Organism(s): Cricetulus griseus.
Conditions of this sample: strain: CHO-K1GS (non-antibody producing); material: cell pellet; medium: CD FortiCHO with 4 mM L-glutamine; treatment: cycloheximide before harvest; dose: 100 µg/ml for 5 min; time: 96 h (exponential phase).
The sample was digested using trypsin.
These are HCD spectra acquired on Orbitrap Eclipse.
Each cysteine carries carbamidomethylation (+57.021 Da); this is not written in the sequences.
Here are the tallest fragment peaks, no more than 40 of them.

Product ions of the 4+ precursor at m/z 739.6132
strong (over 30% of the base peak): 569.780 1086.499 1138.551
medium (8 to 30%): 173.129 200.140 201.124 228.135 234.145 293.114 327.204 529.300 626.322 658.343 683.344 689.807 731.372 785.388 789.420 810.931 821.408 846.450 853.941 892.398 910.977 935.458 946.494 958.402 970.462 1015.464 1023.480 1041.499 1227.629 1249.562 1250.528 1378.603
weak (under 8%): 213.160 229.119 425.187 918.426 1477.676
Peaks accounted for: 234.145 -> y2 +SK; 785.388 -> y7; 970.462 -> y9 +GQ; 1041.499 -> y10 +A; 1138.551 -> y11 +P; 569.780 -> y11 2+; 626.322 -> y12 2+ +L; 683.344 -> y13 2+ +N; 789.420 -> y15 2+ +VL; 853.941 -> y16 2+ +E; 1015.464 -> b9; 1086.499 -> b10 +A; 1249.562 -> b11 +Y; 1378.603 -> b12 +E; 689.807 -> b12 2+; 1477.676 -> b13 +V; 1023.480 -> y10-H2O; 731.372 -> y14-NH3 2+; 173.129 -> int(SI-CO); 200.140 -> int(LN-CO); 201.124 -> int(SI); 213.160 -> int(VL); 228.135 -> int(LN); 229.119 -> int(ID); 293.114 -> int(YE); 327.204 -> int(VLN)
Assignment: KPPMMSIDDAYEVLNLPAGQGLHDESK
Probability: 90%
Mods: none; Formula: C128H203N33O43S2; Theoretical neutral mass: 2954.4154 Da; Error: +2.8 ppm; Explained intensity: 77%; Cleavages seen: 12 of 26; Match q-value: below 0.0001; Precursor neutral mass: 2954.424 Da